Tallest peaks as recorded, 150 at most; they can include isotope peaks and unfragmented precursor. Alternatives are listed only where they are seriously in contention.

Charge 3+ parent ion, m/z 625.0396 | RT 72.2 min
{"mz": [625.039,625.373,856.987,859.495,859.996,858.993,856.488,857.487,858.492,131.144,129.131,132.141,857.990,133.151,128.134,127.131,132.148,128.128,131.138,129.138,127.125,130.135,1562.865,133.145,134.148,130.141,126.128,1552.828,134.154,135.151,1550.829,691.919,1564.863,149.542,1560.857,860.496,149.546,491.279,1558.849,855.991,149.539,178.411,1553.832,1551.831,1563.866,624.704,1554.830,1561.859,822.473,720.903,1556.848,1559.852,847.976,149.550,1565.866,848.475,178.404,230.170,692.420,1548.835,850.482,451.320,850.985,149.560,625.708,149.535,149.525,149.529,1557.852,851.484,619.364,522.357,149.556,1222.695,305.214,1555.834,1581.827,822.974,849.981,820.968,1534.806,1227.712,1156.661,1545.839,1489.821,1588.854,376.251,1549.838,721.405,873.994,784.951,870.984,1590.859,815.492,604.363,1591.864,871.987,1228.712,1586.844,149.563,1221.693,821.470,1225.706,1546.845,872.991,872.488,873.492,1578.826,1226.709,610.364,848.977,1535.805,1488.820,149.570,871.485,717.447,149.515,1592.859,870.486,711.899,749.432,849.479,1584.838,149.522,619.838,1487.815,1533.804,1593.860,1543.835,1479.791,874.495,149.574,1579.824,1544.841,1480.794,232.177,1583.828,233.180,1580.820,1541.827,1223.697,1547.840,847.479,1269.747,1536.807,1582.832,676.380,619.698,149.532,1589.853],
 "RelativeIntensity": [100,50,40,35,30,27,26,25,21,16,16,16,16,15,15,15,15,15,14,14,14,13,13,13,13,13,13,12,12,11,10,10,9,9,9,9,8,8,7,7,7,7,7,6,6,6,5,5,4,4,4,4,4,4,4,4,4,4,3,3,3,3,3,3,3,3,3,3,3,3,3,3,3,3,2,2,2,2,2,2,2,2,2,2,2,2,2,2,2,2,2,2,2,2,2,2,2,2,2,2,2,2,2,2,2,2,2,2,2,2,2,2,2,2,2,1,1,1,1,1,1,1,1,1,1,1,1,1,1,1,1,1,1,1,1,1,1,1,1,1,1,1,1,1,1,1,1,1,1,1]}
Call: unidentified

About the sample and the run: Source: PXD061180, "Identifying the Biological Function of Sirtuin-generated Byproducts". The sample comes from Homo sapiens. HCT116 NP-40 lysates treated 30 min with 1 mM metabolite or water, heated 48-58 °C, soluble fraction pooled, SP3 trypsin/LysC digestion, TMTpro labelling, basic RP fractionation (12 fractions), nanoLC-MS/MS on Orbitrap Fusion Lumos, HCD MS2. Sample details: strain: HCT116; material: cell lysate; extract: soluble fraction after 48-58 °C heat gradient; multiplexed treatments: water control, O-acetyl-ADP-ribose, ADP-ribose, nicotinamide, NAD, AMP (1 mM each). enzyme=trypsin. Instrument: Orbitrap Fusion Lumos, HCD.